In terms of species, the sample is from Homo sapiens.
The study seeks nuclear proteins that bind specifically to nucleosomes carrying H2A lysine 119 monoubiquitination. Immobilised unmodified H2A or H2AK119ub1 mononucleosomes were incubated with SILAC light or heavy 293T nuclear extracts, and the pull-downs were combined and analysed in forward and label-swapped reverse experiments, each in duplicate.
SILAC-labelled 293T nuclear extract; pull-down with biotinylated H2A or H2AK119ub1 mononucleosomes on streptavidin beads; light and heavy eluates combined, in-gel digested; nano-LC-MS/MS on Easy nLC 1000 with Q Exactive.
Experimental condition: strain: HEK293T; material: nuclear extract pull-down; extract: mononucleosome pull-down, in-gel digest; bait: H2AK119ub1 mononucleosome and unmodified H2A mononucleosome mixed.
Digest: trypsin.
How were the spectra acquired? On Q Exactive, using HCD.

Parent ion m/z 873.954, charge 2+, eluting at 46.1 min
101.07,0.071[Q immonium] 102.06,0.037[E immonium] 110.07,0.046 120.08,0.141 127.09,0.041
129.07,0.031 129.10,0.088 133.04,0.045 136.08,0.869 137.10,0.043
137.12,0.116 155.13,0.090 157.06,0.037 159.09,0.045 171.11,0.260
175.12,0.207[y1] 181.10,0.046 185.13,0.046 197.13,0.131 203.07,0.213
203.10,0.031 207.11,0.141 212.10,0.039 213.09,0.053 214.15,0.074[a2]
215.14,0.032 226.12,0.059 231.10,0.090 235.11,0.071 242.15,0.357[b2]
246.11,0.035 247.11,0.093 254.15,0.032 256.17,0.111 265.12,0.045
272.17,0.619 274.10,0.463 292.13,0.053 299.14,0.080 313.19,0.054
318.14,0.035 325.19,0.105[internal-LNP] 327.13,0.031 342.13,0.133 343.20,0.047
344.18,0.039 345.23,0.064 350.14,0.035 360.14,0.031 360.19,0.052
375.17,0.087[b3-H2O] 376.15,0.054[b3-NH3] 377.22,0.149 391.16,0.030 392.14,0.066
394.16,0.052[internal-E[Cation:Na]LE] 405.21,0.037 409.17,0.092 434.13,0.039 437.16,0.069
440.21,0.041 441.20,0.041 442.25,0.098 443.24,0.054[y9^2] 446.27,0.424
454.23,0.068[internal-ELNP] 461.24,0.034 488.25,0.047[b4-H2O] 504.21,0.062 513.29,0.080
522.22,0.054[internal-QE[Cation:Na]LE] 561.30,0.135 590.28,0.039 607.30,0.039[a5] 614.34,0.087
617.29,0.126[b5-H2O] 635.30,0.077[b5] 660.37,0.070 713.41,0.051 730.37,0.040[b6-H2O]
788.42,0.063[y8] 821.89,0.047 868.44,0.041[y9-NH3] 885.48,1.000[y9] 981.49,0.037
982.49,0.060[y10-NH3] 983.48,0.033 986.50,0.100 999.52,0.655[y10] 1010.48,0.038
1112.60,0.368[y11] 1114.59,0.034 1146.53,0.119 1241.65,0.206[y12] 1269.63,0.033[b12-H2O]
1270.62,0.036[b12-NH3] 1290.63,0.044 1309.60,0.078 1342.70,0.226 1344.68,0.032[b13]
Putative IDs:
1. IQELELNPGSLAGDLR, carrying a sodium ion in place of a proton (+21.982 Da) at an undetermined site - weak, 40%
Observed mass: 1745.893 Da